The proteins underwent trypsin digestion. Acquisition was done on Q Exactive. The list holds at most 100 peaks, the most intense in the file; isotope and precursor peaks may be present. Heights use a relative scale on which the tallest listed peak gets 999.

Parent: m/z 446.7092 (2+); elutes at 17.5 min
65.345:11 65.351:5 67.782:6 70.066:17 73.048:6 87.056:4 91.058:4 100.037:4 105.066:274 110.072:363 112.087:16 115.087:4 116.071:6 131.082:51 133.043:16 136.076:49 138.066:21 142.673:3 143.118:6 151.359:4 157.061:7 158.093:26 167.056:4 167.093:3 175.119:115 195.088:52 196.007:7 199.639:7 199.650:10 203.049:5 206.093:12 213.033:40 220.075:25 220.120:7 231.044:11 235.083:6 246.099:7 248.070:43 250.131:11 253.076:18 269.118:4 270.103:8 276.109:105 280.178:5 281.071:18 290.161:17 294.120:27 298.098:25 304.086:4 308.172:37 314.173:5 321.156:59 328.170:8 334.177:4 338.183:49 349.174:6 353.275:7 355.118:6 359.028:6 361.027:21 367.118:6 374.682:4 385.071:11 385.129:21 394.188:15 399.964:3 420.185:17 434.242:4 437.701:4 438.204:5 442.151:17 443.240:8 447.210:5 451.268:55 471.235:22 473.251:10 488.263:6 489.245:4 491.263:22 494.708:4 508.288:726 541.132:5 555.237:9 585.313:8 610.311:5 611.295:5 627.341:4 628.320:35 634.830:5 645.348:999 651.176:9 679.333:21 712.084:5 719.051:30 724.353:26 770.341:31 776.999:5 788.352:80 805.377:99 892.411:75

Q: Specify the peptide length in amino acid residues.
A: A total of 7 residues.

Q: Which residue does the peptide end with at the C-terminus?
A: R, arginine.

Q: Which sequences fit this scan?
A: SC[Carbamidomethyl]HGLYR (confident, 99%)

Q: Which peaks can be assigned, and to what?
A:
110.072: immonium H
112.087: immonium R-NH3
133.043: immonium C(cam)
136.076: immonium Y
158.093: y1-NH3
167.093: HG-CO internal
175.119: y1
195.088: HG internal
220.075: a2
248.070: b2
269.118: b5-H2O++
270.103: C[Carbamidomethyl]H-CO internal
298.098: C[Carbamidomethyl]H internal
308.172: HGL internal
321.156: y2-NH3
334.177: GLY internal
338.183: y2
355.118: C[Carbamidomethyl]HG internal
367.118: b3-H2O
385.129: b3
434.242: y3-NH3
437.701: precursor-H2O++
442.151: b4
451.268: y3
471.235: HGLY internal
491.263: y4-NH3
508.288: y4
555.237: b5
628.320: y5-NH3
645.348: y5
788.352: y6-NH3
805.377: y6
892.411: precursor

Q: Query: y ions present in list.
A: y1, y2, y3, y4, y5 and y6.

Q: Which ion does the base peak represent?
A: m/z 645.348, ion y5, the last 5 residues (HGLYR), charge 1+.